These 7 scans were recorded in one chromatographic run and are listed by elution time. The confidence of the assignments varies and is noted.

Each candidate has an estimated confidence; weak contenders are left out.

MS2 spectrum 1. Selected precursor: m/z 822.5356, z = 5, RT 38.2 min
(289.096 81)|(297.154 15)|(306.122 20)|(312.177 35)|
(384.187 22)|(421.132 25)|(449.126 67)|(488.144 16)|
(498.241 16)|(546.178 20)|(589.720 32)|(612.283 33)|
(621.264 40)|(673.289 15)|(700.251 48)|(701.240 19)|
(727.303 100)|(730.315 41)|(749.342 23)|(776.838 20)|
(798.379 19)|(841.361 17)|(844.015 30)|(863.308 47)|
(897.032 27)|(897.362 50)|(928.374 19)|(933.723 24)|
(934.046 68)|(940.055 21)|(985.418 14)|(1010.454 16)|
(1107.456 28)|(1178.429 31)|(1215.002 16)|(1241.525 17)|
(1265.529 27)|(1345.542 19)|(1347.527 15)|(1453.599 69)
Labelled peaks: 312.177 y2 | 498.241 y4 | 612.283 y5 | 749.342 y6 | 1010.454 y8 | 1241.525 y10 | 621.264 y10^2 | 1453.599 y12 | 727.303 y12^2 | 776.838 y13^2 | 841.361 y14^2 | 985.418 y16^2 | 1107.456 y18^2 | 897.032 y22^3 | 289.096 b3 | 449.126 b4 | 546.178 b5 | 700.251 b7 | 863.308 b8 | 1178.429 b12 | 421.132 a4 | 897.362 y22^3 M+1
Rank 1: C(cam)GAC(cam)PPGYSGNGIQC(cam)TDVDEC(cam)KEVPDAC(cam)FNHNGEHR with an M+1 precursor [0.85]; alternatively none of these [0.15]

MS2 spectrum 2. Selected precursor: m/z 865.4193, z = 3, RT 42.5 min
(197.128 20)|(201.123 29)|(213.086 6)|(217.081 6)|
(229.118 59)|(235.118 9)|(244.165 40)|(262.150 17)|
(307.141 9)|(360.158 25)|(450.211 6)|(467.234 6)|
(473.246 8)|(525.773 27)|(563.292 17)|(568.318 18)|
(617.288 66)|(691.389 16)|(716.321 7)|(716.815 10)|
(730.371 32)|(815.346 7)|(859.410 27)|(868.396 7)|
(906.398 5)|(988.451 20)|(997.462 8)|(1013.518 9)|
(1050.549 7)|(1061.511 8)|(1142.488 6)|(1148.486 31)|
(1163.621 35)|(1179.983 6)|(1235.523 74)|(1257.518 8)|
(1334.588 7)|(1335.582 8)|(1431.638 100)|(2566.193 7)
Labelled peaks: 262.150 y2 | 617.288 y5 | 730.371 y6 | 859.410 y7 | 988.451 y8 | 1148.486 y9 | 1235.523 y10 | 1334.588 y11 | 1431.638 y12 | 716.321 y12^2 | 997.462 y17^2 | 1061.511 y18^2 | 229.118 b2 | 360.158 b3 | 473.246 b4 | 525.773 b9^2 | 1163.621 b10 | 201.123 a2 | 197.128 PV internal | 217.081 ES internal | 235.118 PH internal | 450.211 PHSQ internal | 563.292 PHSQI internal | 1335.582 y11 M+1
Rank 1: VEMLKPHSQIPVSC(cam)EELPEESR [0.99]

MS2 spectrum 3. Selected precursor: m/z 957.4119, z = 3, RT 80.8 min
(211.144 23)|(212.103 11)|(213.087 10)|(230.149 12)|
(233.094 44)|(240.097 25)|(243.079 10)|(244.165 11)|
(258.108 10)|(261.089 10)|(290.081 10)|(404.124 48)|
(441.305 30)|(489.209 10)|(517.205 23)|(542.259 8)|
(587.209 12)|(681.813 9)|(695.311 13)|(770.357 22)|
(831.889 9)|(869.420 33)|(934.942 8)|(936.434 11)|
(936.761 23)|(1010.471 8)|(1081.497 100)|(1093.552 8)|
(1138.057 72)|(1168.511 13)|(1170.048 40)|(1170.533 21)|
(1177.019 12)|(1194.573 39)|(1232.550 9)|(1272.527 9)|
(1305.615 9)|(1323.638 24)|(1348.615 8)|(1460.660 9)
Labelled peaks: 770.357 y6 | 869.420 y7 | 1081.497 y9 | 1194.573 y10 | 1323.638 y11 | 1460.660 y12 | 1010.471 y17^2 | 261.089 b2 | 1305.615 y11-H2O | 936.434 y16-NH3^2 | 243.079 b2-H2O | 587.209 b5-H2O | 233.094 a2 | 211.144 LP internal | 213.087 PD internal | 240.097 EQ-H2O internal | 258.108 EQ internal
Rank 1: EMEQSMNMLNSNHELPDVSEFMTR with an M+1 precursor [0.45]; alternatively EMEQSMN(deam)MLNSNHELPDVSEFMTR [0.35]; alternatively EMEQSMNMLNSN(deam)HELPDVSEFMTR [0.05]; alternatively none of these [0.15]

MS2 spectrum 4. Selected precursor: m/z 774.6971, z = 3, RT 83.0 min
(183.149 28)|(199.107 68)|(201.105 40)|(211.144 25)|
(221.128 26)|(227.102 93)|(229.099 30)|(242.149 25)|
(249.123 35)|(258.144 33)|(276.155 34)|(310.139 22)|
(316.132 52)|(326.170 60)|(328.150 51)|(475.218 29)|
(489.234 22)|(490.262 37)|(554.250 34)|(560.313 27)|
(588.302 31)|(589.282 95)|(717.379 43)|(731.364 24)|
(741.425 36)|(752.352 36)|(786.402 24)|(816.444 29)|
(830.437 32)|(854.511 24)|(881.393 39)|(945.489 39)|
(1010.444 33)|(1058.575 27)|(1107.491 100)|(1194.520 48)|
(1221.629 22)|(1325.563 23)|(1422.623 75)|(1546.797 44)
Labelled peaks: 490.262 y4 | 752.352 y6 | 881.393 y7 | 1010.444 y8 | 1107.491 y9 | 554.250 y9^2 | 1194.520 y10 | 1325.563 y11 | 1422.623 y12 | 242.149 b2 | 326.170 b3-NH3 | 316.132 PMS internal
Rank 1: LQTTDN(deam)LLPMSPEEFDEVSR [0.45]; alternatively LQTTDNLLPMSPEEFDEVSR with an M+1 precursor [0.35]; alternatively LQ(deam)TTDNLLPMSPEEFDEVSR [0.05]

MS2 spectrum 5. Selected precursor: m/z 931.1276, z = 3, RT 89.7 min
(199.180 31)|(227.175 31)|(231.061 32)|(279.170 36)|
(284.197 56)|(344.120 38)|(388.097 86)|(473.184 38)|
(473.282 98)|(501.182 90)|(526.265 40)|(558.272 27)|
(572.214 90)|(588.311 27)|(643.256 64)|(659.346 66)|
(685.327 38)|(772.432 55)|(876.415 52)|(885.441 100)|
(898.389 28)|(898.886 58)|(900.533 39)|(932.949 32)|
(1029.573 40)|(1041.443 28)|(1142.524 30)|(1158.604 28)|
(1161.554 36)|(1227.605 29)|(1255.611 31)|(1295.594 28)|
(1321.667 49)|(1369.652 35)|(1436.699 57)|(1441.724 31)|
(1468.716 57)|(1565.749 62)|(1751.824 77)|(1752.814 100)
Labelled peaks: 473.282 y4 | 588.311 y5 | 659.346 y6 | 772.432 y7 | 900.533 y8 | 1029.573 y9 | 1158.604 y10 | 1321.667 y11 | 1436.699 y12 | 1565.749 y13 | 1751.824 y14 | 876.415 y14^2 | 932.949 y15^2 | 284.197 b3 | 344.120 NND internal | 1752.814 y14 M+1
Rank 1: AIVWNNDLLWEDYEEKLADQAVR with an M+1 precursor [0.60]; alternatively AIVWNN(deam)DLLWEDYEEKLADQAVR [0.15]; alternatively AIVWN(deam)NDLLWEDYEEKLADQAVR [0.15]

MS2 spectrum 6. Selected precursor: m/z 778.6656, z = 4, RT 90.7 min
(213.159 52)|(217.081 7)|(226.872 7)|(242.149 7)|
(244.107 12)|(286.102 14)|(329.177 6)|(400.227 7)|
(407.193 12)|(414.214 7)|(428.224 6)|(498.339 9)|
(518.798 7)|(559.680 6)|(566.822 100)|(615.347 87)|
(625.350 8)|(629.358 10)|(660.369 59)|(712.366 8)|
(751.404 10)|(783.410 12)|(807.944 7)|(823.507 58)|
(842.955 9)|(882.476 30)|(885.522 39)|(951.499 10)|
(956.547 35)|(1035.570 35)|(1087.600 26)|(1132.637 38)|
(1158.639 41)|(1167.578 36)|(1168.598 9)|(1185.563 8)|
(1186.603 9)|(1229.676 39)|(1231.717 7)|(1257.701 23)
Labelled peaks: 660.369 y6 | 885.522 y8 | 956.547 y9 | 1087.600 y10 | 1158.639 y11 | 1257.701 y12 | 629.358 y12^2 | 842.955 y16^2 | 625.350 b5 | 712.366 b6 | 783.410 b7 | 882.476 b8 | 951.499 b9-H2O | 1167.578 b11-H2O | 242.149 ALG internal | 414.214 GWVA internal
Rank 1: LFNHLSAVSESIQALGWVAMAPKPGPYVK with an M+1 precursor [0.85]; alternatively none of these [0.15]

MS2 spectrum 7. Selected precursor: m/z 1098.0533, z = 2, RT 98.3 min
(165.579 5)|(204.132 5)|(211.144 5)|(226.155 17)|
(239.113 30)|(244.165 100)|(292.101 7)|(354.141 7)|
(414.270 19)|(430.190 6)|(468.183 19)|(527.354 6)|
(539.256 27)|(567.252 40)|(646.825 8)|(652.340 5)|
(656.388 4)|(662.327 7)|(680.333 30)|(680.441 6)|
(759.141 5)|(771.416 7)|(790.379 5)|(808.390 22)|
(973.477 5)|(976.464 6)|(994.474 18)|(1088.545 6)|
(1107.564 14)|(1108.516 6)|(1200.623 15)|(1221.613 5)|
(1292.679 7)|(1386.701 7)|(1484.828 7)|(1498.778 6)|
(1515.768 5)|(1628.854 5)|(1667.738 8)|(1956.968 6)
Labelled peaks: 244.165 y2 | 414.270 y4 | 527.354 y5 | 656.388 y6 | 771.416 y7 | 1200.623 y11 | 1386.701 y12 | 239.113 b2 | 354.141 b3 | 468.183 b4 | 567.252 b5 | 680.333 b6 | 808.390 b7 | 994.474 b8 | 1107.564 b9 | 1221.613 b10 | 646.825 b11^2 | 1667.738 b14 | 226.155 y2-H2O | 662.327 b6-H2O | 790.379 b7-H2O | 976.464 b8-H2O | 539.256 a5 | 652.340 a6 | 1088.545 precursor-H2O^2 | 211.144 LP internal | 430.190 TDNV internal
Rank 1: HTDNVIQWLNAMDEIGLPK with an M+1 precursor [0.90]

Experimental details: The sample analysed here came from Homo sapiens. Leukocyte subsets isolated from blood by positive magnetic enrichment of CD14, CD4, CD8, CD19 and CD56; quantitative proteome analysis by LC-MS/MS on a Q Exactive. The sample: clinical group: rheumatoid arthritis; material: CD4+ T cells; method: LC-MS/MS Q Exactive. The proteins had been digested by trypsin. Ion dissociation was performed by HCD.